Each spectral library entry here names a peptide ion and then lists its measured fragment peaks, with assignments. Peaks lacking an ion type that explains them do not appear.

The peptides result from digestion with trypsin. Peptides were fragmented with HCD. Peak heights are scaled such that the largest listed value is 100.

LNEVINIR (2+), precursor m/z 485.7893
(102.055, 6) = immonium E;(175.119, 34) = y1;(200.139, 14) = a2;(211.108, 23) = b2-NH3;(228.135, 45) = b2;(271.177, 9) = y2-NH3;(288.204, 6) = y2;(340.151, 14) = b3-NH3;(342.203, 7) = int EVI;(357.178, 15) = b3;
(385.221, 9) = y3-NH3;(402.246, 27) = y3;(515.331, 100) = y4;(614.399, 51) = y5;(725.432, 7) = y6-H2O;(743.443, 85) = y6;(857.485, 47) = y7
Est. probability: 0.99

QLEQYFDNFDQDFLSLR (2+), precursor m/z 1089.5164
(175.120, 59) = y1;(214.155, 70) = a2;(225.123, 45) = b2-NH3;(240.097, 40) = int EQ-H2O;(242.149, 43) = b2;(258.110, 39) = int EQ;(353.181, 34) = b3-H2O;(371.192, 76) = b3;(375.237, 56) = y3;(482.230, 42) = b4-NH3;
(499.250, 30) = b4;(635.390, 87) = y5;(645.291, 36) = b5-NH3;(878.477, 50) = y7;(1080.997, 56) = prec-NH3^2;(1140.567, 53) = y9;(1254.603, 61) = y10;(1369.646, 100) = y11;(1516.685, 92) = y12;(1679.761, 94) = y13
Est. probability: 0.99

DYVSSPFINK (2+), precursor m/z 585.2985
(129.103, 48) = y1-H2O;(130.086, 21) = y1-NH3;(136.076, 58) = immonium Y;(147.113, 44) = y1;(200.140, 51) = int IN-CO;(228.135, 15) = int IN;(244.130, 6) = y2-NH3;(245.130, 10) = int PF;(251.103, 100) = a2;(261.156, 23) = y2;
(279.098, 41) = b2;(332.161, 5) = int SPF;(374.242, 10) = y3;(375.203, 8) = int FIN;(472.256, 5) = int PFIN;(618.362, 23) = y5;(705.388, 7) = y6;(792.429, 25) = y7;(891.502, 17) = y8
Est. probability: 0.99